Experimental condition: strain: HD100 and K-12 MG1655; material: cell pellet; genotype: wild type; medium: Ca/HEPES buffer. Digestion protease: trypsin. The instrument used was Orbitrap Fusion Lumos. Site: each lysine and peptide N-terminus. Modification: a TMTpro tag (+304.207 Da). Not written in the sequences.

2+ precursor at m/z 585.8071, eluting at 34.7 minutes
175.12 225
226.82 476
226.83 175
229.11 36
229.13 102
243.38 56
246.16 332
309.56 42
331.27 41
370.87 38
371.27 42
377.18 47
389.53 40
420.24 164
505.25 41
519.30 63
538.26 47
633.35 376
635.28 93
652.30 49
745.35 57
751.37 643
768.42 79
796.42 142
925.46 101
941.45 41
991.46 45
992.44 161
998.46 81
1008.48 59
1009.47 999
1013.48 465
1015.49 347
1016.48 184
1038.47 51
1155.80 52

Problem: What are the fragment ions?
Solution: y1+ = 175.12; y2+ = 246.16; y4+ = 538.26; y5+ = 652.30; y6+ = 751.37; b1+ = 420.24; b2+ = 519.30; b3+ = 633.35; b4+ = 796.42; b5+ = 925.46; y2-NH3+ = 229.13; y5-NH3+ = 635.28; a4+ = 768.42; internal VNY = 377.18

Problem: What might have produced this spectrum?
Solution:
* DVNYEAR - firm, 99%

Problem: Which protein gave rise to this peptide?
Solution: Flagellar assembly protein T C-terminal domain-containing protein (Bd2076, Q6MLD6), residues 33 to 39.

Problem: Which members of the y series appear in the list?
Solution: y1, y2, y4, y5 and y6.

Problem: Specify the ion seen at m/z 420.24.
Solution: The annotation at m/z 420.24 is b1+, which stands for the first residue (D), charge 1+.

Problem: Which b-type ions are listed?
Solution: b1, b2, b3, b4 and b5.